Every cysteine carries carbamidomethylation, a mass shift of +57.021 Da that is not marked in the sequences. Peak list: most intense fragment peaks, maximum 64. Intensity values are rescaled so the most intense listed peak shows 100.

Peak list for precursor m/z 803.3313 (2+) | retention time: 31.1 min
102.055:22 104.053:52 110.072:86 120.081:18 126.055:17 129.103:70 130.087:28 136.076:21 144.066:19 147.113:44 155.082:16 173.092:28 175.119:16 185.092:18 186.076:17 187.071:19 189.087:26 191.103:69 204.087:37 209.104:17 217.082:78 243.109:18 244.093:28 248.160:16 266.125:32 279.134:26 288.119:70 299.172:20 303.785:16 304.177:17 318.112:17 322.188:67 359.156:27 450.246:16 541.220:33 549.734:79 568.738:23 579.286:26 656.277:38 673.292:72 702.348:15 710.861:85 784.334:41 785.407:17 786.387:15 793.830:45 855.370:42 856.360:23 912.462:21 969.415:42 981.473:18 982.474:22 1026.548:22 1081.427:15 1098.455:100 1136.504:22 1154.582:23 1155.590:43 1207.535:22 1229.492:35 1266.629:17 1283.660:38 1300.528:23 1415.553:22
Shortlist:
* AGNFEHQANEMADTA - 0.99
Mods: none
Monoisotopic mass: 1604.6525 Da
Mass error: -2.8 ppm
Intensity explained: 41%
Bonds covered: 9 of 14
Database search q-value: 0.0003
Protein match: Vinculin (LOC116293823, A0A6P8HPZ5)
Measured neutral mass: 1604.648 Da
Order not shown by the fragments: A1-N3, F4-H6, T14-A15
Interpreted peaks:
y2: 191.103
b3: 243.109
b6: 656.277
b7: 784.334
b8: 855.370
b9: 969.415
b10: 1098.455
b10^2: 549.734
b11: 1229.492
b12: 1300.528
b13: 1415.553
y2-H2O: 173.092
y3-H2O: 288.119
y4-H2O: 359.156
b10-NH3: 1081.427
b10-NH3^2: 541.220
int MAD: 318.112
immonium E: 102.055
immonium M: 104.053
immonium H: 110.072
immonium F: 120.081

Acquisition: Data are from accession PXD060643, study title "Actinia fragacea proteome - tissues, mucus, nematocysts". Sample: Actinia fragacea. Sample conditions: extract: SDT buffer protein extract, trypsin digest. Protein digestion was performed with trypsin. These are HCD spectra acquired on Q Exactive HF.